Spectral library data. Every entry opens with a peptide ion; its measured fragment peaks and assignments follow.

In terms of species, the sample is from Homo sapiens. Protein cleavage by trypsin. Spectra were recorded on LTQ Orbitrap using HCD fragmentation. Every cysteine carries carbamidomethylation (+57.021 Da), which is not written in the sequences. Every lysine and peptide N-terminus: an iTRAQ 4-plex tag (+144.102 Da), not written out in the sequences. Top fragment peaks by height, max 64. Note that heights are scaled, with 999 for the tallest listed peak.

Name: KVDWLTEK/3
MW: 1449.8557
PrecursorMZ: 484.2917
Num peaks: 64
101.088 29
120.081 38
130.065 186
132.081 103
136.076 25
142.065 25
145.108 175 tag ion
159.092 68 imm(W)
163.119 39
167.093 51
175.119 50
195.159 200
209.157 210 b_1^2+
228.183 62
244.694 127
246.194 44
258.200 24
258.691 78 b_2^2+
267.205 63
280.213 45
291.216 578 y_1
301.200 27
304.161 37
315.706 40
316.205 999 b_3^2+
355.744 30
362.254 56
369.717 96
378.245 72
388.268 95
390.729 37
394.250 26
395.247 48
401.268 23
402.248 278 y_2-H2O
404.725 29
409.245 146 b_4^2+
417.309 40 b_1
420.258 208 y_2
438.284 43
442.784 29
445.290 31
451.790 39
454.776 33
458.248 38
459.307 28
462.749 28
465.788 40 b_5^2+
477.280 39
478.290 49 prec-H2O^3+
487.301 117
503.296 36 y_3-H2O
516.375 24 b_2
521.306 624 y_3
558.338 46
604.308 72
616.382 25 y_4-H2O
631.404 229 b_3
634.391 150 y_4
653.834 49
655.839 52
789.490 27 a_4
817.483 43 b_4
820.470 90 y_5
How sure: confident, 99%

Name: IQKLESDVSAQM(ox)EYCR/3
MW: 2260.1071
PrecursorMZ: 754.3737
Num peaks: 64
101.087 73
110.071 47
122.071 46
129.066 55
136.075 59 imm(Y)
145.109 250 tag ion
158.092 49 y_1-NH3
167.081 44
167.092 92
175.118 71 y_1
195.076 55
228.182 48
286.196 39
291.215 114
315.730 56
329.727 169 b_3^2+
335.149 78 y_2
345.233 39
359.231 92
367.745 120
372.272 141
386.270 132 b_4^2+
401.265 45 int QK
409.263 94
410.673 64
414.748 39
422.760 42
423.260 441
429.258 51
436.793 112
450.791 524 b_5^2+
458.779 188
462.230 83
485.301 39 b_6-H2O^2+
494.307 123 b_6^2+
498.212 218 y_3
523.301 126
531.813 52
533.268 120
542.813 86 b_7-H2O^2+
551.820 999 b_7^2+
571.389 43
587.330 93
601.353 88 b_8^2+
601.855 103 b_8^2+ isotope
627.254 148 y_4
635.865 170 b_9-H2O^2+
644.869 123 b_9^2+
646.350 117
658.442 43 b_3
671.382 80 b_10-H2O^2+
704.697 38
710.292 173 y_5-CH4SO
717.456 123
727.698 52
733.043 102 prec-CH4SO^3+
733.376 284
744.416 59 b_11^2+
744.917 71 b_11^2+ isotope
749.031 46
749.384 48
774.286 73 y_5
838.346 53 y_6-CH4SO
958.536 44
How sure: confident, 99%

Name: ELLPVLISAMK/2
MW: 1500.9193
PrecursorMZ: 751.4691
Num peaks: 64
101.087 18
103.054 41
120.081 81
130.065 31
132.080 30
136.075 27
141.102 20
145.107 129
145.113 101
167.093 17
169.133 168 int PV-CO
173.531 53
183.149 19
197.128 119 int PV
213.409 17
238.118 46
246.159 130 a_1
246.195 30
274.153 306 b_1
274.190 18 y_1-NH3
291.216 326 y_1
307.201 17
310.212 81 int LPV
324.955 17
337.186 41
341.231 29
359.243 47 a_2
386.254 56
387.237 999 b_2
388.269 22
396.309 17
400.918 17
402.247 32
422.258 329 y_2
430.055 18
430.091 29
430.125 20
450.273 19
454.314 20
461.585 17
462.195 23
472.326 303 a_3
482.307 19 b_3-H2O
493.293 227 y_3
499.319 22
500.321 637 b_3
562.311 19 y_4-H2O
580.325 405 y_4
597.376 30 b_4
649.853 17
693.409 117 y_5
696.444 68 b_5
806.493 91 y_6
806.829 18
809.524 25 b_6
905.562 22 y_7
1002.618 138 y_8
1043.812 19
1111.016 17
1334.188 17
1343.457 17
1490.420 18
1620.763 17
1714.471 19
How sure: confident, 99%

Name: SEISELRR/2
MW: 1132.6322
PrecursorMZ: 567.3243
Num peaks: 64
101.087 284
103.054 125
110.071 276
112.087 306 imm(R-NH3)
120.080 211
127.086 165
130.065 105
130.097 197
132.081 482
141.102 191
143.081 117
145.108 420 tag ion
157.108 144 y_1-H2O
158.092 274 y_1-NH3
167.093 366
171.075 108
173.520 227
175.119 921 y_1
177.102 318
232.141 210 b_1
288.203 361
291.214 873
313.209 106 y_2-H2O
333.191 111 a_2
337.197 263
348.234 169
361.184 482 b_2
362.252 123
378.251 100
384.271 140
384.682 113
387.236 120 y_6^2+
388.268 174
402.246 257
427.277 155 y_3-NH3
427.988 121
435.267 116
444.304 214 y_3
446.273 184 a_3
466.269 225
474.269 370 b_3
480.267 199 b_7^2+
486.267 242 int SELR
488.779 136
489.273 999
492.749 105
495.271 140
504.277 134
537.308 495
543.288 118 b_4-H2O
545.843 116
550.303 123
557.317 116
558.318 591 prec-H2O^2+
558.814 723 prec-NH3^2+
561.302 126 b_4
600.350 137
643.355 166 y_5-NH3
672.331 158 b_5-H2O
690.339 392 b_5
833.437 103
959.526 145 b_7
960.526 167 b_7 isotope
972.512 112
How sure: fairly confident, 95%

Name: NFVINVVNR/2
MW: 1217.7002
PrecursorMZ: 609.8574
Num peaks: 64
101.087 171
103.054 176
110.071 206
112.086 89 imm(R-NH3)
120.081 384 imm(F)
130.064 141
132.080 104
136.075 102
141.102 82
145.108 554 tag ion
157.071 84
158.092 154 y_1-NH3
167.092 79
175.119 302 y_1
195.076 110
214.118 67 int NV
214.130 72
228.134 120 int IN
232.140 90
259.152 336 b_1
272.135 143 y_2-NH3
288.203 262
291.215 738
303.177 95
343.175 72
347.167 130
348.236 452
355.069 84
374.251 191
378.224 218 a_2
388.232 161 y_3
388.267 225
392.262 100
402.246 347
404.298 118
405.257 87
406.221 482 b_2
420.257 92
432.255 220
438.282 115
442.240 96
460.263 184
477.295 460 a_3
485.282 161
487.300 290 y_4
505.289 686 b_3
534.315 415
556.318 91
574.332 90
580.342 87
584.315 116 y_5-NH3
601.343 900 y_5
618.373 159 b_4
647.400 109
679.409 107
714.425 999 y_6
718.434 105
725.396 90
732.415 292 b_5
813.495 391 y_7
819.486 78
831.484 133 b_6
960.560 153 y_8
1074.605 266
How sure: confident, 99%

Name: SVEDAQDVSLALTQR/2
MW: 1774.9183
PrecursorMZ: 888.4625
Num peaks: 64
127.086 35
128.081 28
130.065 26
136.075 29
138.055 88
141.066 27
143.081 36
145.107 173
145.113 71
155.081 44
158.092 48 y_1-NH3
167.081 27
171.076 38
173.128 36
175.119 108 y_1
181.059 40
181.096 36
183.076 27
187.107 30 int VS
204.145 106 a_1
208.107 28
214.130 34
226.082 35
226.117 43
230.113 28 int TQ
232.141 175 b_1
252.097 41
286.150 35 y_2-NH3
291.214 151
301.202 29
303.177 54 y_2
303.213 28 a_2
313.198 27 b_2-H2O
331.209 153 b_2
360.199 30
387.197 29 y_3-NH3
388.266 32
402.246 27
404.225 252 y_3
404.296 64
427.244 47
432.257 123 a_3
442.238 29 b_3-H2O
460.252 584 b_3
478.264 54
498.284 44
500.282 27 y_4-NH3
517.309 178 y_4
556.282 63
557.269 58 b_4-H2O
569.318 31
575.279 999 b_4
588.346 256 y_5
620.282 45
646.316 247 b_5
663.341 47
665.414 32
668.389 50
701.431 97 y_6
746.381 29 a_6
774.375 94 b_6
788.462 248 y_7
1002.552 45 y_9
1130.605 27 y_10
How sure: confident, 99%